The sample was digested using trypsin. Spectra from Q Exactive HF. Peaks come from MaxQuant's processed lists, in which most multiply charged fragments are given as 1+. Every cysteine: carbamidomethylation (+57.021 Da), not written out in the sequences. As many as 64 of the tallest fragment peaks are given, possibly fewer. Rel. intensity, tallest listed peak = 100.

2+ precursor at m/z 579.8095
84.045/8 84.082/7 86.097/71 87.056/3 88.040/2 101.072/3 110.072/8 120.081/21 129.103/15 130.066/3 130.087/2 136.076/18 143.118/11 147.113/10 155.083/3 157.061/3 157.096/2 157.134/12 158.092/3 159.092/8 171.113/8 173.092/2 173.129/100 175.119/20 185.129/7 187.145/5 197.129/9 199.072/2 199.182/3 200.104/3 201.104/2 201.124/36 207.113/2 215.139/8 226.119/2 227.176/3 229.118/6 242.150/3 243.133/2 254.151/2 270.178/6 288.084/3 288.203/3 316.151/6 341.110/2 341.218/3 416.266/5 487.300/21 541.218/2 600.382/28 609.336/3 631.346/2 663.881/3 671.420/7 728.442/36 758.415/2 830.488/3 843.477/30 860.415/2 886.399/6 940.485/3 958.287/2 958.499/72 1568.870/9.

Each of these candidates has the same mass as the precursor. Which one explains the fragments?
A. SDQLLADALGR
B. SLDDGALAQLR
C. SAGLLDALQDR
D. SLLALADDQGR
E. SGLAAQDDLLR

Answer: B (SLDDGALAQLR). Tally of matched b and y ions: 2 for A, 11 for B, 1 for C, 3 for D and 3 for E.

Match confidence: 99%
Peak labels: a2+ = 173.129, y9+ = 958.499, imm. L/I = 86.097, b2+ = 201.124, y7+ = 728.442, y8+ = 843.477, y5+ = 600.382, y4+ = 487.300, y1+ = 175.119, int(AL-CO) = 157.134, imm. Q-NH3 = 84.045, int(AL) = 185.129, y6+ = 671.420, b3+ = 316.151, int(LD) = 229.118, y3+ = 416.266, y9-H2O+ = 940.485, int(DDG) = 288.084, int(QL) = 242.150, y2+ = 288.203, y1-NH3+ = 158.092, int(AQ) = 200.104, imm. Q = 101.072, imm. D = 88.040